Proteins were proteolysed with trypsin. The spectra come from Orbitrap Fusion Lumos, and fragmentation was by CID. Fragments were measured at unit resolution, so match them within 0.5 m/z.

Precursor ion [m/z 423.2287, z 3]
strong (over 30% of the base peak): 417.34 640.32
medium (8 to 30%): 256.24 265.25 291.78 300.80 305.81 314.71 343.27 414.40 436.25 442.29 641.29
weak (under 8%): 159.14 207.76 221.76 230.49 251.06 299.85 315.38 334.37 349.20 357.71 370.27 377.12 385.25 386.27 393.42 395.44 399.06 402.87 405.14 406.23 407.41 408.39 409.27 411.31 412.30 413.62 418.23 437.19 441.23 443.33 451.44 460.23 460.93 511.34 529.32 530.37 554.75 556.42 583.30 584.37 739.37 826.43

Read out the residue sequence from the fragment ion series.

Taking the precursor at m/z 423.2287 with its charge of 3+, we get a neutral mass of 1266.664 Da.

The y-ion series, read from the C-terminus, with a start of 19.018 (water plus a proton):
y? 349.20: +330.18 = a gap, not read here
y? 436.25: +87.05 = S
y? 583.30: +147.05 = F
y? 640.32: +57.02 = G
y? 739.37: +99.05 = V
y? 826.43: +87.06 = S
End of the y ladder to MH+: 441.24 = H with the terminal +304.21

For the b series, read from the N-terminus and start from a proton (1.007):
b1 442.29: +441.28 = H with the terminal +304.21
b2 529.32: +87.03 = S

Reading, N- to C-terminus: [+304.2071]-HSVGFS[gap 330.18] (unresolved stretches are given as masses).

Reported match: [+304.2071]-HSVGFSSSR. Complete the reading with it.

330.18 Da is SSR, whose residues add up to 330.165.
Peptide mass: 1266.664 Da (calculated).

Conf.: high, 99%
What each peak is: 640.32 [y6], 305.81 [b3-H2O++], 314.71 [b3++], 265.25 [b2++], 343.27 [b4++], 641.29 [y6 13C], 442.29 [b1], 256.24 [b2-H2O++], 436.25 [y4], 221.76 [b1++], 583.30 [y5], 511.34 [b2-H2O], 529.32 [b2], 349.20 [y3], 739.37 [y7], 413.62 [y8++], 460.23 [b6++], 451.44 [b6-H2O++], 370.27 [y7++], 584.37 [y5 13C], 443.33 [b1 13C], 437.19 [y4 13C], 826.43 [y8], 530.37 [b2 13C]